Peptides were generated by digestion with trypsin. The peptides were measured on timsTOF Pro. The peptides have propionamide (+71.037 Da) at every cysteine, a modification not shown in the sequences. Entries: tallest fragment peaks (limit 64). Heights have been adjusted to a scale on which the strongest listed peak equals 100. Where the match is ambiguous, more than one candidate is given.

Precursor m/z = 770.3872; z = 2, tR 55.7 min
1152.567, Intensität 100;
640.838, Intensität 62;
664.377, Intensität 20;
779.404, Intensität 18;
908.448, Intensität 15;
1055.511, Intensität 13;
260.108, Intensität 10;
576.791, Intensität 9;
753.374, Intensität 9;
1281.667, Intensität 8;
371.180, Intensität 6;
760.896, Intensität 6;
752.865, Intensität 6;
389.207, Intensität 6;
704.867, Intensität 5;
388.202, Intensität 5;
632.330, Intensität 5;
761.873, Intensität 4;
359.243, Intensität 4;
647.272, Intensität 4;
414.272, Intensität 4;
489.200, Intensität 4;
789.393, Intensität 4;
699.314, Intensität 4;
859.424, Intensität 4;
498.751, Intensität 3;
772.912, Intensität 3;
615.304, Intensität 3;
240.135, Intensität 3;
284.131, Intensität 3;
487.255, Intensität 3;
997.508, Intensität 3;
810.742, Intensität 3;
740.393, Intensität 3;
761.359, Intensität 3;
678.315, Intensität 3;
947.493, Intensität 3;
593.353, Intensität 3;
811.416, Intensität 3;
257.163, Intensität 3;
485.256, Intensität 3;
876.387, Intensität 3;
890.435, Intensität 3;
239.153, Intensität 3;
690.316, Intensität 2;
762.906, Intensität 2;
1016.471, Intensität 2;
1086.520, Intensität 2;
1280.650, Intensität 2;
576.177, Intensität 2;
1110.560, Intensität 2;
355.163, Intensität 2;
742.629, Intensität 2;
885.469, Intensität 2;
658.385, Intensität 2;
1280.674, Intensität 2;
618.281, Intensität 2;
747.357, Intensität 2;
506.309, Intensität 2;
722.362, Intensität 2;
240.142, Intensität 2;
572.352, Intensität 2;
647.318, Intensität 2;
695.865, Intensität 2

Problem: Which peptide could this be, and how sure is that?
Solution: MQKPFEDASFALR [99%]

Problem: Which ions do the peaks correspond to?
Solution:
y10: 1152.57
y11^2: 640.84
y6: 664.38
y7: 779.40
y8: 908.45
y9: 1055.51
b2: 260.11
y10^2: 576.79
b3-NH3: 371.18
y12^2: 704.87
b3: 388.20
b5: 632.33
precursor-NH3^2: 761.87
y3: 359.24
int PFEDAS: 647.27
int PFED: 489.20
b5-NH3: 615.30
b6: 761.36
int QK: 257.16
b4: 485.26
b7: 876.39
y8-H2O: 890.44
y11: 1280.67
b11-NH3^2: 618.28
y4: 506.31
y12-H2O^2: 695.87

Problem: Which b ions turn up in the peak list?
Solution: b2, b3, b4, b5, b6 and b7.

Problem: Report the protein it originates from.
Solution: Peptidyl-prolyl cis-trans isomerase NIMA-interacting 1 (PIN1, Q13526), residues 130 to 142.